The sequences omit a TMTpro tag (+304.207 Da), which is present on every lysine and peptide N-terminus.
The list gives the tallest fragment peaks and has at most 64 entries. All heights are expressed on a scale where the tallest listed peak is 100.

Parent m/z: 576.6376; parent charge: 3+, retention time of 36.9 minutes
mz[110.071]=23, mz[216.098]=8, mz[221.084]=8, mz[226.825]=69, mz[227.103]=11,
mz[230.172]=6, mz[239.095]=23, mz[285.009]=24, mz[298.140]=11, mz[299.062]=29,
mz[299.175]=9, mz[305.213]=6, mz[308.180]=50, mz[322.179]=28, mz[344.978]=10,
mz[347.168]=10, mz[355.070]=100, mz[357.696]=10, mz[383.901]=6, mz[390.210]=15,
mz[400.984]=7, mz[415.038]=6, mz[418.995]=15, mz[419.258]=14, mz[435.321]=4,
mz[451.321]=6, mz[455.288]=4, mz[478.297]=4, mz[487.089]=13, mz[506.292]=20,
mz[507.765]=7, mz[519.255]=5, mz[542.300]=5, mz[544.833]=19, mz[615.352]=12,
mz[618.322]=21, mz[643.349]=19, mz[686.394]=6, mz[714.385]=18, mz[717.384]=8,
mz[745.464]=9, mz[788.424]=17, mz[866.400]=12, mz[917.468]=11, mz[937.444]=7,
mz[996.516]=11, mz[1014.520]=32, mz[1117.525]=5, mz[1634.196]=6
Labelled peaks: 110.071 = H immonium | 216.098 = int(GAS) | 298.140 = int(APE) | 305.213 = intact tag | 322.179 = b3^2 | 357.696 = b4^2 | 390.210 = y4 | 419.258 = b1 | 478.297 = a2 | 506.292 = b2 | 507.765 = y10^2 | 519.255 = y5 | 615.352 = a3 | 618.322 = y6 | 643.349 = b3 | 686.394 = a4 | 714.385 = b4 | 717.384 = y7 | 788.424 = y8 | 917.468 = y9 | 996.516 = y10-H2O | 1014.520 = y10
Match: NSHAPEAVVEGASR [near certain]
Explained intensity: 39%
Cleavages seen: 10 of 13
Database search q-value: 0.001
Observed mass: 1726.891 Da
Termini: one end was not made by the enzyme

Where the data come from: Digested with trypsin. Tandem mass spectra were obtained on Orbitrap Fusion Lumos.